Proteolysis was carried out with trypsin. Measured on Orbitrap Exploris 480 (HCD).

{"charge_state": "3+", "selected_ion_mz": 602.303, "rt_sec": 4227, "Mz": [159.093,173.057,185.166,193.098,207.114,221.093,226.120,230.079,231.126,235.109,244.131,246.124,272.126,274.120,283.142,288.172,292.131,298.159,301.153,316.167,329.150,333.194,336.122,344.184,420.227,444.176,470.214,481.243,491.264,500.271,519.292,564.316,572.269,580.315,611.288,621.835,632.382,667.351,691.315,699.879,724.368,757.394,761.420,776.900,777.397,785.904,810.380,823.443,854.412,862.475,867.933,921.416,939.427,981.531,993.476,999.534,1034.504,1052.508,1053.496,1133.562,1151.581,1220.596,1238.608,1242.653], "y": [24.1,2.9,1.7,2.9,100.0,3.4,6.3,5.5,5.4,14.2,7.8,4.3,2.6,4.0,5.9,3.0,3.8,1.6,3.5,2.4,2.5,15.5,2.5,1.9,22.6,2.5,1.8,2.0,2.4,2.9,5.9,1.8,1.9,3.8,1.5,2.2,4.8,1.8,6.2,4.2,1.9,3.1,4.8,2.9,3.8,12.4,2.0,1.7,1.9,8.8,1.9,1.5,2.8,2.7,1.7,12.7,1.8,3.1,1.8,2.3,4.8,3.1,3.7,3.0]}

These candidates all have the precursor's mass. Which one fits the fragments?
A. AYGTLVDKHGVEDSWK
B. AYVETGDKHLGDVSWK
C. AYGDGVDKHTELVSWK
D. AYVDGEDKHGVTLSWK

Candidate C: AYGDGVDKHTELVSWK. Series b and y, matched ions: 6 for A, 5 for B, 16 for C and 4 for D.

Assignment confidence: confident, 99%
Peak labels:
immonium W 159.093
int. GD 173.057
int. YG-CO 193.098
a2 207.114
int. YG 221.093
int. GDG 230.079
b2 235.109
int. DK 244.131
int. DGV 272.126
b3-H2O 274.120
b3 292.131
y2-NH3 316.167
int. GDGV 329.150
y2 333.194
int. YGD 336.122
int. TEL 344.184
y3 420.227
int. HTEL 481.243
y8-H2O++ 491.264
y8++ 500.271
y4 519.292
y9++ 564.316
y10++ 621.835
y5 632.382
y12++ 699.879
y13++ 757.394
y6 761.420
y14-H2O++ 776.900
y14-NH3++ 777.397
y14++ 785.904
y7 862.475
y8-H2O 981.531
y8 999.534
y10 1242.653